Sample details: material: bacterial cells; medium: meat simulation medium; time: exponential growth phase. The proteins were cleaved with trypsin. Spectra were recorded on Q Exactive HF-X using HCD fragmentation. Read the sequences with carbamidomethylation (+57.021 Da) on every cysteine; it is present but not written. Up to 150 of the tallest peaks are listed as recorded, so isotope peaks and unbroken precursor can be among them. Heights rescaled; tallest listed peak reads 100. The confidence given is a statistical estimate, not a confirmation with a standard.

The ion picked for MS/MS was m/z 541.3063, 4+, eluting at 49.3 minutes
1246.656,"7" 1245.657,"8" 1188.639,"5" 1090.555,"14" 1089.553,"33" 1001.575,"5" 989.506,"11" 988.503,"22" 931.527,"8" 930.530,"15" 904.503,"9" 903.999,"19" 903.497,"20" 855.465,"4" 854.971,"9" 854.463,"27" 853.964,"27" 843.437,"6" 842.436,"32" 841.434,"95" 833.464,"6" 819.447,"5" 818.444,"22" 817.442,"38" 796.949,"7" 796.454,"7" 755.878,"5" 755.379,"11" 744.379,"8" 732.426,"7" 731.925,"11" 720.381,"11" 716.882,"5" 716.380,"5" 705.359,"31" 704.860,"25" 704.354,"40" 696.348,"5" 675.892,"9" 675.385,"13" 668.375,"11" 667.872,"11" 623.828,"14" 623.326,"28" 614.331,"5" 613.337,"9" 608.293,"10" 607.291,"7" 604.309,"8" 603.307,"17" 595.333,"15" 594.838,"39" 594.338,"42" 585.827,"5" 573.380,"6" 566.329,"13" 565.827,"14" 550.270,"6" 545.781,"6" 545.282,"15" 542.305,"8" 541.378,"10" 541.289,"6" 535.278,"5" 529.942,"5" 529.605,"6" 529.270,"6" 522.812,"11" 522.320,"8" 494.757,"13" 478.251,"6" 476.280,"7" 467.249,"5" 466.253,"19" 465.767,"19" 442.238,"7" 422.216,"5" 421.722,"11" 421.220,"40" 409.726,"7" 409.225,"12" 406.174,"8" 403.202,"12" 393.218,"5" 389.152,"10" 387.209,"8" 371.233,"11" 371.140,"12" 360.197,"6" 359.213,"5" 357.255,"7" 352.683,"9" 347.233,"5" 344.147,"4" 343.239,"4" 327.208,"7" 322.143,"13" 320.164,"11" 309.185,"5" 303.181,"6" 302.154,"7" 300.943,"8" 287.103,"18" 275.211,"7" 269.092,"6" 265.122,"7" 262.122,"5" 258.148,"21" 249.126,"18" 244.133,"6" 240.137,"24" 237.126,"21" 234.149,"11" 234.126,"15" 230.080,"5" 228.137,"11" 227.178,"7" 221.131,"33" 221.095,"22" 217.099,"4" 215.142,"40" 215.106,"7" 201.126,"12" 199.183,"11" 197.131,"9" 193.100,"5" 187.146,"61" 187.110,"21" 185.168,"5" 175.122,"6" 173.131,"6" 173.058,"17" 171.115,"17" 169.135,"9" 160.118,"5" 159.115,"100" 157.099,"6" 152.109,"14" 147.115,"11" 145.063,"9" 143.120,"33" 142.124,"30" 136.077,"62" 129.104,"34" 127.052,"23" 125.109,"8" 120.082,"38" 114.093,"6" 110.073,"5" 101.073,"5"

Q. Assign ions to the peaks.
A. 159.115 a2, 136.077 immonium Y, 129.104 y1-18, 853.964 y15^2, 854.463 y15^2 isotope, 187.110 b2, 903.497 y16^2, 903.999 y16^2 isotope, 675.385 y12^2, 731.925 y13^2, 147.115 y1, 854.971 y15^2 2nd isotope, 675.892 y12^2 isotope, 904.503 y16^2 2nd isotope, 732.426 y13^2 isotope, 796.949 y14^2 isotope, 796.454 y14^2, 275.211 y2, 244.133 b3, 573.380 y5, 160.118 a2 isotope, 1001.575 y9, 855.465 y15^2 3rd isotope

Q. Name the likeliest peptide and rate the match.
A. SVGLVDEIGYKEDAINALKK
Match confidence: 0.99
Looks chimeric with: LTYGVTFPMHEISK, 3+, precursor 541.62. Ions: 215.142 b2, 234.149 y2, 347.233 y3, 476.280 y4, 613.337 y5, 744.379 y6, 841.434 y7, 988.503 y8, 1089.553 y9